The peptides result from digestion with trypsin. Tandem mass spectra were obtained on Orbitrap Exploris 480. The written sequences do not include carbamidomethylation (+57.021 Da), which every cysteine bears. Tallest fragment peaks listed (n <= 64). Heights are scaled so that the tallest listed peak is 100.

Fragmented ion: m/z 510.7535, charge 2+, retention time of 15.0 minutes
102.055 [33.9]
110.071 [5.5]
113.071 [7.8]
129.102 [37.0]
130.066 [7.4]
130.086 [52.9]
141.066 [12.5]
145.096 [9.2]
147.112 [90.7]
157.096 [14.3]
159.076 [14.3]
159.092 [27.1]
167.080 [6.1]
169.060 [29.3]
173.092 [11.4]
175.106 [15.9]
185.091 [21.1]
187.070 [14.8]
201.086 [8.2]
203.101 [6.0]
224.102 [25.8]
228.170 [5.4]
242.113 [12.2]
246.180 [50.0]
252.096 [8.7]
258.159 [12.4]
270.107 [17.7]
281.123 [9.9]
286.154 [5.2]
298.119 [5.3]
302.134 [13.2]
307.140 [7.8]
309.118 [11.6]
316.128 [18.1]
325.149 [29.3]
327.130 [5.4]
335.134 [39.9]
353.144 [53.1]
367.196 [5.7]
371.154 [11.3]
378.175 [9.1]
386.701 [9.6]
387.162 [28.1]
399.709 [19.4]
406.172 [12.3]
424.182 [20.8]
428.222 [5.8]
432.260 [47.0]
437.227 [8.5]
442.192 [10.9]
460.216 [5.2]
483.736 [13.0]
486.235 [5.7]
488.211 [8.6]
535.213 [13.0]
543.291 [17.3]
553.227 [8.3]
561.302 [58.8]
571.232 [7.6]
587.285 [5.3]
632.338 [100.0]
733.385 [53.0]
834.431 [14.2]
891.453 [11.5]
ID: EGTTAEWVK, probability 99%
Modifications: none | Chemical formula: C45H69N11O16 | Monoisotopic mass: 1019.4924 Da | Explained intensity: 70% | Backbone bonds with an ion: 8 of 8 | Neutral mass: 1019.492 Da | Residues whose order the peaks leave open: none
Peak identities: 147.11 is y_1 | 246.18 is y_2 | 432.26 is y_3 | 561.30 is y_4 | 632.34 is y_5 | 733.39 is y_6 | 367.20 is y_6++ | 834.43 is y_7 | 891.45 is y_8 | 187.07 is b_2 | 129.10 is y_1-H2O | 130.09 is y_1-NH3 | 228.17 is y_2-H2O | 543.29 is y_4-H2O | 437.23 is y_8-H2O++ | 169.06 is b_2-H2O | 270.11 is b_3-H2O | 371.15 is b_4-H2O | 442.19 is b_5-H2O | 571.23 is b_6-H2O | 102.06 is a_1 | 159.08 is a_2 | 145.10 is int(TA-CO) | 173.09 is int(TA) | 175.11 is int(TT-CO) | 185.09 is int(TT-H2O) | 201.09 is int(AE) | 203.10 is int(TT) | 258.16 is int(WV-CO) | 286.15 is int(WV) | 298.12 is int(EW-H2O) | 302.13 is int(TAE) | 316.13 is int(EW) | 387.16 is int(AEW) | 486.24 is int(AEWV) | 488.21 is int(TAEW) | 159.09 is imm(W)